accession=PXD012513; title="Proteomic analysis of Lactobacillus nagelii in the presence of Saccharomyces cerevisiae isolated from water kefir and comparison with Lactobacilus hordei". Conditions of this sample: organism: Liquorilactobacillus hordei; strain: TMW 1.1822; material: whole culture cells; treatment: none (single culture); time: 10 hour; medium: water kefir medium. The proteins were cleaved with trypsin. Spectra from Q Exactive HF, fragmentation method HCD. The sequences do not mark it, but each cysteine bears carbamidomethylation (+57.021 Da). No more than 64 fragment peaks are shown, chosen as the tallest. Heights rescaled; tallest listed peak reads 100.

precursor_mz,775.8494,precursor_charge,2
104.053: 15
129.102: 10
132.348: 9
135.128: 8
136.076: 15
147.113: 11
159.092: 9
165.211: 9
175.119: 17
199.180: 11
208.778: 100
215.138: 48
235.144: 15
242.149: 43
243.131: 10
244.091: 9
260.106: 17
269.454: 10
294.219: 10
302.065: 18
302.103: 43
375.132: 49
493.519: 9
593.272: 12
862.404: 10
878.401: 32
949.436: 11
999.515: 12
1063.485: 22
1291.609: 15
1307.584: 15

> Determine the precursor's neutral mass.
That works out to 1549.684 Da: (m/z − 1.00728) × 2.

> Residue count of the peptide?
Number of residues: 14.

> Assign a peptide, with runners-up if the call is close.
MQDLNAADVEAAM[+15.9949]R, almost certain

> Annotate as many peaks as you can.
175.119 is y1 | 593.272 is y5 | 878.401 is y8 | 949.436 is y9 | 1063.485 is y10 | 1291.609 is y12 | 260.106 is b2 | 375.132 is b3 | 104.053 is Imm-M